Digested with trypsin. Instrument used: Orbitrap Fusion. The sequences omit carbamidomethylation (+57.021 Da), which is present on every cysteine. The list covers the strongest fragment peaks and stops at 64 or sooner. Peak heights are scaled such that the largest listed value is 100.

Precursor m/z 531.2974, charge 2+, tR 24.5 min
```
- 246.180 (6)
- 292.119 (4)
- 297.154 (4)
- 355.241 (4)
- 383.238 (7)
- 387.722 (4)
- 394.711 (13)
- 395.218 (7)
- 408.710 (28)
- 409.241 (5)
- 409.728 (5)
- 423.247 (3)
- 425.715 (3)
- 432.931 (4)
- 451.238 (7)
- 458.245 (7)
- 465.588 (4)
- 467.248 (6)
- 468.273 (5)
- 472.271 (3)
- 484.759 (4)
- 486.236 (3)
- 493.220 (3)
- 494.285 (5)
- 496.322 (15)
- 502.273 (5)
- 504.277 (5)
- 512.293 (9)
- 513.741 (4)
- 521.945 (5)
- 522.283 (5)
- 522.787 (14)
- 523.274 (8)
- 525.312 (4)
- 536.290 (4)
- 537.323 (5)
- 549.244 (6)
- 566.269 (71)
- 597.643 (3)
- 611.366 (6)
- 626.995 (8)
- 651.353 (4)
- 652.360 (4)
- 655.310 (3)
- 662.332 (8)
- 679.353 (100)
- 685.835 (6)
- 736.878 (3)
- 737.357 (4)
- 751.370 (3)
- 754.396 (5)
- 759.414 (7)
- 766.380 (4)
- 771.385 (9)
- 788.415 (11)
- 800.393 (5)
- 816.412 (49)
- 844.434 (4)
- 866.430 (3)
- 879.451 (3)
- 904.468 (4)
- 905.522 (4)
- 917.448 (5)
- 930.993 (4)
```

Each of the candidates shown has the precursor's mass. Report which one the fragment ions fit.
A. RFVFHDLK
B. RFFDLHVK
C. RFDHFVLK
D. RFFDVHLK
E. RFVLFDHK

Candidate B. b and y ions with a match: 2 for A, 9 for B, 1 for C, 4 for D and 1 for E.

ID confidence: 99%
Fragment annotation: 246.180 = y2 | 383.238 = y3 | 408.710 = b6++ | 423.247 = a3 | 451.238 = b3 | 458.245 = b7++ | 496.322 = y4 | 522.787 = parent-NH3++ | 549.244 = b4-NH3 | 566.269 = b4 | 651.353 = a5 | 662.332 = b5-NH3 | 679.353 = b5 | 788.415 = a6 | 816.412 = b6